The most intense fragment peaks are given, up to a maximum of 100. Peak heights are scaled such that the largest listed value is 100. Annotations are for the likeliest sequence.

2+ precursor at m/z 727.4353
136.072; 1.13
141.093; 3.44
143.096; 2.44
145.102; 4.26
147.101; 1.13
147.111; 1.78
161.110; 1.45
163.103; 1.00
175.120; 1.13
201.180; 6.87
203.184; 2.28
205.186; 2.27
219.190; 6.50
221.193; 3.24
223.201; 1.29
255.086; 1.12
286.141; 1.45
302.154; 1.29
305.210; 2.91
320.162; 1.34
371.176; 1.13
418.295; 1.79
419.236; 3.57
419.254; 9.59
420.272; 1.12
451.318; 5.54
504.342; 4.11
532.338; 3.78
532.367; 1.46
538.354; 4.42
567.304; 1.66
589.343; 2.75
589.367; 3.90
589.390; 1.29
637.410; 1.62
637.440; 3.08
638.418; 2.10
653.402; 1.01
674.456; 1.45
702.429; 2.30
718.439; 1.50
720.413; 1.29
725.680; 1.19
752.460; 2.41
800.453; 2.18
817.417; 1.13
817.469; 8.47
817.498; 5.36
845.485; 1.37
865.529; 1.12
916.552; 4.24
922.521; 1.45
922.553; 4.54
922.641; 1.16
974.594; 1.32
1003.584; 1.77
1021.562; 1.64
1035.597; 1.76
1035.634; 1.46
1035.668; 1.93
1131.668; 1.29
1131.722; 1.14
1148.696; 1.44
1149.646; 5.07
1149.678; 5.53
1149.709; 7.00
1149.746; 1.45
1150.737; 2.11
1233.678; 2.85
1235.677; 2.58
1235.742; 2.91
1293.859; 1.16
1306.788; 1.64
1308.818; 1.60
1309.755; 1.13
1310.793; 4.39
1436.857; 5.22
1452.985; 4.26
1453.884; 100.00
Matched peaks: 451.32 [y1 +K(itraq8)]; 538.35 [y2 +S]; 637.41 [y3 +V]; 752.46 [y4 +D]; 865.53 [y5 +L]; 922.55 [y6 +G]; 1035.63 [y7 +L]; 419.25 [b1 +(itraq8)-N]; 532.34 [b2 +L]; 589.37 [b3 +G]; 817.47 [b5 +LD]; 916.55 [b6 +V]; 1003.58 [b7 +S]; 800.45 [b5-NH3]; 504.34 [a2]; 718.44 [p-H2O 2+]; 1453.88 [p]; 305.21 [intact tag]
Shortlist:
- (itraq8)-NLGLDVSK(itraq8) (high)
Formula: C50[13C]14H112N16[15N]2O19 | Theoretical neutral mass: 1452.8762 Da | Precursor error: -13.8 ppm | Matched intensity: 53% | Bonds covered: 7 of 7 | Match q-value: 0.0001 | Residues the ladder does not order: none

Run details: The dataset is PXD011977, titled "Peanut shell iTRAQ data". Derived from Arachis hypogaea. Recorded for this sample: run type: fraction series; material: shell; extract: high-pH reversed-phase peptide fraction; itraq channels: mixed treatment conditions. Proteolytic enzyme: trypsin. Instrument for these spectra: TripleTOF 5600.